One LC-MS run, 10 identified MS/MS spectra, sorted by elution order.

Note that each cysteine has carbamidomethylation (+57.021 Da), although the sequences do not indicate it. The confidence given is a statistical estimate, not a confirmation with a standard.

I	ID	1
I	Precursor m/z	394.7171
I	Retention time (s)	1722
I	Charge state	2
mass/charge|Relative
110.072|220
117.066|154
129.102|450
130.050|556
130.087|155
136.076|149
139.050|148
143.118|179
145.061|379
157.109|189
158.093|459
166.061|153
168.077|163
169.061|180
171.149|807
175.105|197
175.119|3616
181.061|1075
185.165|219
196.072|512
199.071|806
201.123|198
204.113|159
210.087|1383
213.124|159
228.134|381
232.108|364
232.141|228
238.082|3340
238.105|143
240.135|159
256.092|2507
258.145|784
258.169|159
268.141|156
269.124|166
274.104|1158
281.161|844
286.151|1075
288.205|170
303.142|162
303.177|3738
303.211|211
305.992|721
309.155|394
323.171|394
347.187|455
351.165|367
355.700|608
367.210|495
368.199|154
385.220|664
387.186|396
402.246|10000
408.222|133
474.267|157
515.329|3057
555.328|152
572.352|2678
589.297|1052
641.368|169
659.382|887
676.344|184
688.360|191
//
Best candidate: [Acetyl]-SSGLVQR (confidence 0.99)
Calculated monoisotopic mass: 787.4188 Da
Precursor error: +1.1 ppm
Protein: Golgi phosphoprotein 3 (GOLPH3, Q9H4A6)
Protein's organism: Homo sapiens
Ions assigned:
y1 +R	175.119
y2 +Q	303.177
y3 +V	402.246
y4 +L	515.329
y4 2+	258.169
y5 +G	572.352
y6 +S	659.382
b1 +[Acetyl]-S	130.050
b3 +SG	274.104
b4 +L	387.186
y1-H2O	157.109
y1-NH3	158.093
y2-NH3	286.151
y3-NH3	385.220
y5-NH3	555.328
y6-H2O	641.368
b2-H2O	199.071
b3-H2O	256.092
internal-SG-CO	117.066
internal-SG	145.061
internal-VQ	228.134
internal-SGL-H2O	240.135
internal-SGL	258.145

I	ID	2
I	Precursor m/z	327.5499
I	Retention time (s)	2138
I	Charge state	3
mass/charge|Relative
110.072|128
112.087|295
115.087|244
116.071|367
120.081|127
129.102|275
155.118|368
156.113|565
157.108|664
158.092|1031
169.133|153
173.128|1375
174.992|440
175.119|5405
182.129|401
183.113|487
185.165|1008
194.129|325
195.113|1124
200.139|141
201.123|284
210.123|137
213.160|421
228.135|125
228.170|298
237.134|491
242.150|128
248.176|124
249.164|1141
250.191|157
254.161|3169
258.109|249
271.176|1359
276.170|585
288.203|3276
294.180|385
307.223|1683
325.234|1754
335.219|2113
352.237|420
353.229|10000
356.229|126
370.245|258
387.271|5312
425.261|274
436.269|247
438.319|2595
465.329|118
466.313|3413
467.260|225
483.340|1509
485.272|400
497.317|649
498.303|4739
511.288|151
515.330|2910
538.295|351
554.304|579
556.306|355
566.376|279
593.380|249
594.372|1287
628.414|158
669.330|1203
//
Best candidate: RPVLQVLR (confidence 0.99)
Calculated monoisotopic mass: 979.6291 Da
Precursor error: -1.2 ppm
Protein: Single-stranded DNA-binding protein, mitochondrial (SSBP1, Q04837)
Protein's organism: Homo sapiens
Ions assigned:
y1 +R	175.119
y2 +L	288.203
y3 +V	387.271
y4 +Q	515.330
y5 +L	628.414
b2 +RP	254.161
b3 +V	353.229
b4 +L	466.313
b5 +Q	594.372
y1-H2O	157.108
y1-NH3	158.092
y2-NH3	271.176
y3-NH3	370.245
y4-H2O	497.317
y4-NH3	498.303
b2-NH3	237.134
b3-H2O	335.219
a3	325.234
a4	438.319
a5	566.376
internal-VL-CO	185.165
internal-QV-CO	200.139
internal-VL	213.160
internal-QV	228.135
internal-LQ	242.150
Imm-R-NH3	112.087

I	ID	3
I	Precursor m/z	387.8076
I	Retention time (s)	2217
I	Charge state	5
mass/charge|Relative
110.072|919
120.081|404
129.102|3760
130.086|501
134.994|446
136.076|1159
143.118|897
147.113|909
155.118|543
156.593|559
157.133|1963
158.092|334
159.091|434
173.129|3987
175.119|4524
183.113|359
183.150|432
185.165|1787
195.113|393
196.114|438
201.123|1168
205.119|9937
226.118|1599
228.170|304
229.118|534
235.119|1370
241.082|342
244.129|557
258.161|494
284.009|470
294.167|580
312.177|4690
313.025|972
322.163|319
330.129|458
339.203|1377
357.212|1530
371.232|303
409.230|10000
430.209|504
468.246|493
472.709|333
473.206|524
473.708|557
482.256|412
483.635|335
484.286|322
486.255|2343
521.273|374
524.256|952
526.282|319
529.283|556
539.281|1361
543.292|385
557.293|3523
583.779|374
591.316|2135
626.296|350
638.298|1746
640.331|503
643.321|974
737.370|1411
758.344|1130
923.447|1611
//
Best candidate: KVQ[Deamidated]EAVLDKWVNDPHR (confidence 0.99)
Calculated monoisotopic mass: 1934.0010 Da
Precursor error: +0.3 ppm
Protein: Golgi phosphoprotein 3 (GOLPH3, Q9H4A6)
Protein's organism: Homo sapiens
Ions assigned:
y1 +R	175.119
y2 +H	312.177
y2 2+	156.593
y3 +P	409.230
y3 2+	205.119
y4 +D	524.256
y5 +N	638.298
y6 +V	737.370
y7 +W	923.447
y10 2+ +LDK	640.331
b2 +KV	228.170
b3 +Q[Deamidated]	357.212
b4 +E	486.255
b5 +A	557.293
y1-NH3	158.092
y2-H2O	294.167
b3-H2O	339.203
b4-H2O	468.246
b4-NH3 2+	235.119
b5-H2O	539.281
b10-NH3 2+	591.316
internal-VQ[Deamidated]-CO	201.123
internal-VQ[Deamidated]	229.118
internal-DK	244.129
internal-Q[Deamidated]EA	330.129
internal-DKW	430.209
internal-LDKW	543.292
Imm-H	110.072
Imm-W	159.091

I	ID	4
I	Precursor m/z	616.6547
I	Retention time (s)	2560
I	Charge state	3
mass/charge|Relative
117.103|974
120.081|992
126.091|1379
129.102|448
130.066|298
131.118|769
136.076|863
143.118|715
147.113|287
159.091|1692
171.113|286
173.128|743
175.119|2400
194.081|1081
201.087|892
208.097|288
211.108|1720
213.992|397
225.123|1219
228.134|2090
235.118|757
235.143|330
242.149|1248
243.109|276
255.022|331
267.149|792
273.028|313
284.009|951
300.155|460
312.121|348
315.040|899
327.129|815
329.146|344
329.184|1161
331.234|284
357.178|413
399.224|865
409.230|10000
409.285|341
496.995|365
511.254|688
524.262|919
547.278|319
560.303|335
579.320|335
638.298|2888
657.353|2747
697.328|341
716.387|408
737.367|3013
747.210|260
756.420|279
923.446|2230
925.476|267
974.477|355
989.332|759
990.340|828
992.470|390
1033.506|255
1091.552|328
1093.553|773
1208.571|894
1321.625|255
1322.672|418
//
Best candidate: VQEAVLDK[Acetyl]WVNDPHR (confidence 0.90)
Calculated monoisotopic mass: 1846.9326 Da
Precursor error: +5.2 ppm
Protein: Golgi phosphoprotein 3 (GOLPH3, Q9H4A6)
Protein's organism: Homo sapiens
Ions assigned:
y1 +R	175.119
y3 +PH	409.230
y4 +D	524.262
y5 +N	638.298
y6 +V	737.367
y7 +W	923.446
y8 +K[Acetyl]	1093.553
y8 2+	547.278
y9 +D	1208.571
b2 +VQ	228.134
b3 +E	357.178
b2-NH3	211.108
a3	329.184
internal-AV	171.113
internal-EA	201.087
internal-PH	235.118
internal-EAV	300.155
internal-NDP	327.129
internal-QEA	329.146
internal-LDK[Acetyl]	399.224
Imm-K(ac)-NH3	126.091
Imm-K(ac)	143.118
Imm-W	159.091

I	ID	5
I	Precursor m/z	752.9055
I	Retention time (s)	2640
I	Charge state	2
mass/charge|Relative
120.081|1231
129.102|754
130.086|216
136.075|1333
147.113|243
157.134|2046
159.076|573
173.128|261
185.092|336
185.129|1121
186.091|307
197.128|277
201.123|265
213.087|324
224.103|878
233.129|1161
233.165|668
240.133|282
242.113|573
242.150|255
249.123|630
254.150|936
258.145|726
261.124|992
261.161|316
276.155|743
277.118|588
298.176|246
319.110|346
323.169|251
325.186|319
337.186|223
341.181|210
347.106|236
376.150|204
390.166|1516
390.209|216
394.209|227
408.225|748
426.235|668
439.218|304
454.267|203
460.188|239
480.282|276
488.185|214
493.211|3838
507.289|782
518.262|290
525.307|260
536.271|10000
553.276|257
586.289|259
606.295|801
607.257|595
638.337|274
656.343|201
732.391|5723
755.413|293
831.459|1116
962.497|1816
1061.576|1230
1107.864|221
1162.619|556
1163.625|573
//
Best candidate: ALGTTVMVPVPYEK (confidence 0.99)
Calculated monoisotopic mass: 1503.8007 Da
Precursor error: -2.8 ppm
Ions assigned:
y1 +K	147.113
y2 +E	276.155
y3 +Y	439.218
y4 +P	536.271
y6 +PV	732.391
y7 +V	831.459
y8 +M	962.497
y9 +V	1061.576
y10 +T	1162.619
b2 +AL	185.129
b3 +G	242.150
y1-H2O	129.102
y1-NH3	130.086
y2-H2O	258.145
y4-H2O	518.262
b4-H2O	325.186
b5-H2O	426.235
b6-H2O	525.307
b7-H2O	656.343
b8-H2O	755.413
a2	157.134
internal-GT	159.076
internal-TV-CO	173.128
internal-VP	197.128
internal-TV	201.123
internal-PY-CO	233.129
internal-PY	261.124
internal-PYE	390.166
internal-PVPYE	586.289
Imm-Y	136.075
y10 iso1	1163.625

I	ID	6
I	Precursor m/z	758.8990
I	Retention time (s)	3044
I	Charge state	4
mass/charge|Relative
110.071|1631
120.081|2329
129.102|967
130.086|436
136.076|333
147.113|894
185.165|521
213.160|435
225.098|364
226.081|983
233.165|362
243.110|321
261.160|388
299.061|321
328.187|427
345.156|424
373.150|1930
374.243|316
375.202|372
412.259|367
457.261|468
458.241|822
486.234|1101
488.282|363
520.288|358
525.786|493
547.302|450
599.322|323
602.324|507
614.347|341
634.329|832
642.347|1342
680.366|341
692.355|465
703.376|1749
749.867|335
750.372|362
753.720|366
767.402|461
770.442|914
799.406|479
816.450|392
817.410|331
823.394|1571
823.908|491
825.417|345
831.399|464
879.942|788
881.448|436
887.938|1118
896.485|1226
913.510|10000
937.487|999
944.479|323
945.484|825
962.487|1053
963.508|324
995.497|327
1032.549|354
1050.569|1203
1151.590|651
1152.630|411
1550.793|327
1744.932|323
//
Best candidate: [Carbamyl]-GVLTTEKQNFLLFDMTTHPLTNNNIK (confidence 0.90)
Calculated monoisotopic mass: 3031.5437 Da
Precursor error: +7.6 ppm
Protein: Golgi phosphoprotein 3 (GOLPH3, Q9H4A6)
Protein's organism: Homo sapiens
Ions assigned:
y1 +K	147.113
y3 +NI	374.243
y4 +N	488.282
y5 +N	602.324
y6 +T	703.376
y7 +L	816.450
y8 +P	913.510
y8 2+	457.261
y9 +H	1050.569
y9 2+	525.786
y12 2+ +MTT	692.355
y13 2+ +D	749.867
y14 2+ +F	823.394
y15 2+ +L	879.942
y1-H2O	129.102
y1-NH3	130.086
y8-NH3	896.485
y9-H2O	1032.549
internal-VL-CO	185.165
internal-VL	213.160
internal-FL-CO	233.165
internal-QN	243.110
internal-FL	261.160
internal-NFL	375.202
Imm-H	110.071
Imm-F	120.081
y13 2+ iso1	750.372

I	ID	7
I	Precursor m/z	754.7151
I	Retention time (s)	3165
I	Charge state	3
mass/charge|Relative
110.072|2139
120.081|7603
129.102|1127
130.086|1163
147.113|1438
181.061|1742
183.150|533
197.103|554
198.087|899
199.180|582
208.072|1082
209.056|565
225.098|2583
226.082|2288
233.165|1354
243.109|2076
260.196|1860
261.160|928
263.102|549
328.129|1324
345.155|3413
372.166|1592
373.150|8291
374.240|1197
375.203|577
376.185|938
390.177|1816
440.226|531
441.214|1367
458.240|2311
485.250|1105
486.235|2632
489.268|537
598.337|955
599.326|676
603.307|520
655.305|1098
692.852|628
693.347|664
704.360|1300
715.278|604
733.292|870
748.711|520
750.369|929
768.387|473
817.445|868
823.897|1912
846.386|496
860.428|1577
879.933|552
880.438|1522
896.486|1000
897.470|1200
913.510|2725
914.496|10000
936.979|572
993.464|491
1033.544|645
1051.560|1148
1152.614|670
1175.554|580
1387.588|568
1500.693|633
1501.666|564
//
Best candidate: QNFLLFDMTTHPLTNN[Deamidated]NIK (confidence 0.85); QNFLLFDMTTHPLTNNN[Deamidated]IK (confidence 0.10)
The doubt is over which residue is modified.
Calculated monoisotopic mass: 2261.1151 Da
Precursor error: +3.7 ppm
Protein: Golgi phosphoprotein 3 (GOLPH3, Q9H4A6)
Protein's organism: Homo sapiens
Ions assigned (best match):
y1 +K	147.113
y2 +I	260.196
y3 +N	374.240
y4 +N[Deamidated]	489.268
y5 +N	603.307
y6 +T	704.360
y7 +L	817.445
y8 +P	914.496
y9 +H	1051.560
y10 +T	1152.614
y12 2+ +MT	692.852
y13 2+ +D	750.369
y14 2+ +F	823.897
y15 2+ +L	880.438
y16 2+ +L	936.979
b2 +QN	243.109
b3 +F	390.177
y1-H2O	129.102
y1-NH3	130.086
y8-H2O	896.486
y8-NH3	897.470
y9-H2O	1033.544
b2-H2O	225.098
b2-NH3	226.082
b3-H2O	372.166
b3-NH3	373.150
b4-H2O	485.250
b4-NH3	486.235
b5-H2O	598.337
b5-NH3	599.326
b7-H2O	860.428
b17-NH3 2+	993.464
prec-H2O 3+	748.711
internal-FL-CO	233.165
internal-FL	261.160
internal-FD	263.102
internal-NFL	375.203
internal-LFD	376.185
internal-PLTNN[Deamidated]N	655.305
Imm-H	110.072
Imm-F	120.081

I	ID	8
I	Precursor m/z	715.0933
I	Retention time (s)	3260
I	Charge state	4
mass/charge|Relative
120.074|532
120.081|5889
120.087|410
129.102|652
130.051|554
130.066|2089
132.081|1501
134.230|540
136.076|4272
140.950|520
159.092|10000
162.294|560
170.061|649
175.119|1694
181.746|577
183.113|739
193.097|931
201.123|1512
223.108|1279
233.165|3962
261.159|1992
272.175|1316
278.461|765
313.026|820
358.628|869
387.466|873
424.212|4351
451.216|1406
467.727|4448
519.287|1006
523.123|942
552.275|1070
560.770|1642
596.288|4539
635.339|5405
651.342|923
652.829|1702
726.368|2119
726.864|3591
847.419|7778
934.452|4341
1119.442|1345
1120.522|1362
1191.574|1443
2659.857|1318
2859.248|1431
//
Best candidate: LDSQNAQGYEWIFIAWSPDHSHVR selected as M+1 (confidence 0.90)
Calculated monoisotopic mass: 2855.3416 Da
Protein: Twinfilin-1 (TWF1, Q12792)
Protein's organism: Homo sapiens
Ions assigned:
y1 +R	175.119
y5	635.339
y7 +PD	847.419
y7 2+	424.212
y8 +S	934.452
y8 2+	467.727
y9 +W	1120.522
y9 2+	560.770
y10 +A	1191.574
y10 2+	596.288
y11 2+ +I	652.829
y12 2+ +F	726.368
a2	201.123
internal-IF-CO	233.165
internal-IF	261.159
Imm-F	120.081
Imm-Y	136.076
Imm-W	159.092
y12 2+ iso1	726.864

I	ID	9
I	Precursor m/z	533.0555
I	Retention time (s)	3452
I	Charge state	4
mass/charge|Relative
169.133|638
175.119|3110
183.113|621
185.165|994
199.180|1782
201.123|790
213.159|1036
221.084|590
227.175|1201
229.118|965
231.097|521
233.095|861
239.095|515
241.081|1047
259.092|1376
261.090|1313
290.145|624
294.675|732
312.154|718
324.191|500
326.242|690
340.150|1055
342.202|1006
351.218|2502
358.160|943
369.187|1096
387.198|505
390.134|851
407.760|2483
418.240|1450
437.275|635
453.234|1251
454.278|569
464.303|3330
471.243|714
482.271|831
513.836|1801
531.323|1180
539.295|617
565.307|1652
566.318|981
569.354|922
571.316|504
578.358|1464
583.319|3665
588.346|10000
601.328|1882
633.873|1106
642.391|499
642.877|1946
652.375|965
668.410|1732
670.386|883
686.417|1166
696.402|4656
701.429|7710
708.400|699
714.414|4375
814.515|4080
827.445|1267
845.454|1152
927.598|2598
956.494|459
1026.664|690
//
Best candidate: ETRLTLMEEVLLLGLKDR (confidence 0.99)
Calculated monoisotopic mass: 2128.1926 Da
Precursor error: +0.1 ppm
Protein: Golgi phosphoprotein 3 (GOLPH3, Q9H4A6)
Protein's organism: Homo sapiens
Ions assigned:
y1 +R	175.119
y2 +D	290.145
y3 +K	418.240
y4 +L	531.323
y5 +G	588.346
y5 2+	294.675
y6 +L	701.429
y6 2+	351.218
y7 +L	814.515
y7 2+	407.760
y8 +L	927.598
y8 2+	464.303
y9 +V	1026.664
y9 2+	513.836
y10 2+ +E	578.358
y11 2+ +E	642.877
y12 2+ +M	708.400
b2 +ET	231.097
b3 +R	387.198
b5 +LT	601.328
b6 +L	714.414
b7 +M	845.454
y5-NH3	571.316
y10-H2O 2+	569.354
y11-H2O 2+	633.873
b3-H2O	369.187
b4-H2O	482.271
b5-H2O	583.319
b6-H2O	696.402
b7-H2O	827.445
b8-H2O	956.494
a6	686.417
internal-VL-CO	185.165
internal-LL-CO	199.180
internal-EV-CO	201.123
internal-VL	213.159
internal-LL	227.175
internal-EV	229.118
internal-ME-CO	233.095
internal-EE-H2O	241.081
internal-EE	259.092
internal-ME	261.090
internal-EVL-H2O	324.191
internal-VLL	326.242
internal-EEV-H2O	340.150
internal-EVL	342.202
internal-EEV	358.160
internal-MEE	390.134
internal-EEVL	471.243

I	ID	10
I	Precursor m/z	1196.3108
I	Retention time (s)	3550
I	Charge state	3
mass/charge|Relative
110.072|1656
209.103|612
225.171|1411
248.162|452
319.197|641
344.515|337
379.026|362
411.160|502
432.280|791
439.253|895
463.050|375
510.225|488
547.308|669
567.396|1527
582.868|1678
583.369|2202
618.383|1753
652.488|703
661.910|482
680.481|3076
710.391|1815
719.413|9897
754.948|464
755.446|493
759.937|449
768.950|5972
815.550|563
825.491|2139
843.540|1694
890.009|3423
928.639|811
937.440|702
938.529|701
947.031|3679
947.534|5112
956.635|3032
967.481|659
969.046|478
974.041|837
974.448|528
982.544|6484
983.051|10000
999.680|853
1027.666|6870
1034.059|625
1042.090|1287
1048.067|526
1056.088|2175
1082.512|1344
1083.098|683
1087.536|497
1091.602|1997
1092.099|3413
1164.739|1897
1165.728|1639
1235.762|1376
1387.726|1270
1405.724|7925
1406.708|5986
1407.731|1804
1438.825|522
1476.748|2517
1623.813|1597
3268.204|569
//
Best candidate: RLLALIYLAHASDVLENAFAPLLDEQYDLATK (confidence 0.99)
Calculated monoisotopic mass: 3585.9083 Da
Precursor error: +0.6 ppm
Protein: Golgi phosphoprotein 3 (GOLPH3, Q9H4A6)
Protein's organism: Homo sapiens
Ions assigned:
y2 +TK	248.162
y3 +A	319.197
y4 +L	432.280
y5 +D	547.308
y8 +EQY	967.481
y9 +D	1082.512
y12 +PLL	1405.724
y13 +A	1476.748
y14 +F	1623.813
b5	567.396
b6 +I	680.481
b7 +Y	843.540
b8 +L	956.635
b9 +A	1027.666
b10 +H	1164.739
b10 2+	582.868
b11 +A	1235.762
b11 2+	618.383
b12 2+ +S	661.910
b13 2+ +D	719.413
b14 2+ +V	768.950
b15 2+ +L	825.491
b16 2+ +E	890.009
b17 2+ +N	947.031
b18 2+ +A	982.544
b19 2+ +F	1056.088
b20 2+ +A	1091.602
y12-H2O	1387.726
b14-H2O 2+	759.937
b17-NH3 2+	938.529
b18-NH3 2+	974.041
b20-NH3 2+	1083.098
a6	652.488
a7	815.550
a8	928.639
internal-AH	209.103
internal-HASD	411.160
internal-PLLD	439.253
Imm-H	110.072
b10 2+ iso1	583.369
b17 2+ iso1	947.534
b18 2+ iso1	983.051
b20 2+ iso1	1092.099

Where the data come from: Species of origin: Homo sapiens. Protein cleavage by trypsin. Method used for fragmentation: HCD.